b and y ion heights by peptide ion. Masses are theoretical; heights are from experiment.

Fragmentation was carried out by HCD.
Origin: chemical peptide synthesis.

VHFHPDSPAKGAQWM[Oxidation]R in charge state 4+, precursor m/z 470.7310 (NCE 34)
1) m=175.119 i=333 "y1"
2) m=237.135 i=999 "b2"
3) m=261.135 i=79 "b4++"
4) m=318.650 i=32 "y4++"
5) m=322.154 i=111 "y2"
6) m=354.183 i=48 "y9+++"
7) m=367.174 i=206 "b6++"
8) m=384.203 i=951 "b3"
9) m=410.690 i=111 "b7++"
10) m=415.544 i=32 "b12+++"
11) m=446.727 i=238 "y7++"
12) m=453.887 i=396 "y12+++"
13) m=458.230 i=32 "b13+++"
14) m=459.217 i=63 "b8++"
15) m=482.245 i=127 "y8++"
16) m=494.735 i=95 "b9++"
17) m=499.574 i=48 "y13+++"
18) m=508.234 i=349 "y3"
19) m=520.257 i=32 "b14+++"
20) m=521.262 i=270 "b4"
21) m=530.771 i=571 "y9++"
22) m=548.596 i=32 "y14+++"
23) m=574.287 i=714 "y10++"
24) m=594.283 i=111 "y15+++"
25) m=622.812 i=95 "b12++"
26) m=631.801 i=380 "y11++"
27) m=636.292 i=285 "y4"
28) m=680.327 i=634 "y12++"
29) m=707.329 i=143 "y5"
30) m=748.857 i=79 "y13++"
31) m=764.351 i=729 "y6"
32) m=820.374 i=48 "b7"
33) m=822.391 i=16 "y14++"
34) m=892.446 i=143 "y7"
35) m=963.483 i=95 "y8"
36) m=988.464 i=48 "b9"
37) m=1060.536 i=63 "y9"
38) m=1147.568 i=32 "y10"
39) m=1262.595 i=32 "y11"

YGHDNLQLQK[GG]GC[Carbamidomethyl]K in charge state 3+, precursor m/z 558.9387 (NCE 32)
1) m=147.113 i=509 "y1"
2) m=307.143 i=170 "y2"
3) m=350.656 i=140 "b6++"
4) m=358.151 i=110 "b3"
5) m=364.165 i=599 "y3"
6) m=367.684 i=100 "y5++"
7) m=414.685 i=190 "b7++"
8) m=424.226 i=140 "y6++"
9) m=473.178 i=110 "b4"
10) m=587.221 i=440 "b5"
11) m=606.303 i=809 "y4"
12) m=700.305 i=689 "b6"
13) m=727.862 i=180 "y11++"
14) m=734.361 i=549 "y5"
15) m=756.373 i=150 "y12++"
16) m=828.363 i=539 "b7"
17) m=847.445 i=999 "y6"
18) m=941.448 i=230 "b8"
19) m=975.504 i=170 "y7"
20) m=1069.506 i=160 "b9"

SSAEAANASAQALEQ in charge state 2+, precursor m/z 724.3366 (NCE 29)
1) m=147.076 i=999 "y1"
2) m=175.071 i=30 "b2"
3) m=246.108 i=60 "b3"
4) m=276.119 i=330 "y2"
5) m=375.151 i=100 "b4"
6) m=389.203 i=120 "y3"
7) m=446.188 i=100 "b5"
8) m=460.240 i=100 "y4"
9) m=517.225 i=130 "b6"
10) m=588.299 i=80 "y5"
11) m=631.268 i=70 "b7"
12) m=659.336 i=50 "y6"
13) m=702.305 i=230 "b8"
14) m=746.368 i=40 "y7"
15) m=789.337 i=60 "b9"
16) m=817.405 i=30 "y8"
17) m=860.374 i=60 "b10"
18) m=931.448 i=30 "y9"
19) m=988.433 i=100 "b11"
20) m=1002.485 i=10 "y10"
21) m=1059.470 i=240 "b12"
22) m=1172.554 i=50 "b13"
23) m=1301.597 i=50 "b14"

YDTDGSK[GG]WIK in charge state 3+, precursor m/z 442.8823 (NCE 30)
1) m=147.113 i=999 "y1"
2) m=260.197 i=420 "y2"
3) m=279.098 i=589 "b2"
4) m=344.711 i=20 "y4++"
5) m=380.145 i=70 "b3"
6) m=388.227 i=140 "y5++"
7) m=416.737 i=80 "y6++"
8) m=446.276 i=500 "y3"
9) m=474.251 i=120 "y7++"
10) m=495.172 i=70 "b4"
11) m=524.775 i=90 "y8++"
12) m=552.194 i=50 "b5"
13) m=582.288 i=80 "y9++"
14) m=688.414 i=190 "y4"
15) m=775.446 i=360 "y5"
16) m=832.468 i=490 "y6"
17) m=947.495 i=400 "y7"

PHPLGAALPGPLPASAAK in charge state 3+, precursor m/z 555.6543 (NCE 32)
1) m=147.113 i=60 "y1"
2) m=218.150 i=20 "y2"
3) m=235.119 i=240 "b2"
4) m=272.658 i=60 "y6++"
5) m=287.161 i=40 "b6++"
6) m=289.187 i=30 "y3"
7) m=322.679 i=80 "b7++"
8) m=376.219 i=60 "y4"
9) m=377.727 i=210 "y8++"
10) m=379.221 i=10 "b8++"
11) m=406.237 i=40 "y9++"
12) m=445.256 i=50 "b4"
13) m=447.256 i=40 "y5"
14) m=454.764 i=839 "y10++"
15) m=502.277 i=60 "b5"
16) m=511.306 i=40 "y11++"
17) m=544.309 i=969 "y6"
18) m=573.314 i=230 "b6"
19) m=644.352 i=999 "b7"
20) m=657.393 i=60 "y7"
21) m=754.446 i=360 "y8"
22) m=757.436 i=669 "b8"
23) m=811.467 i=509 "y9"
24) m=908.520 i=709 "y10"
25) m=911.510 i=90 "b10"
26) m=1021.604 i=10 "y11"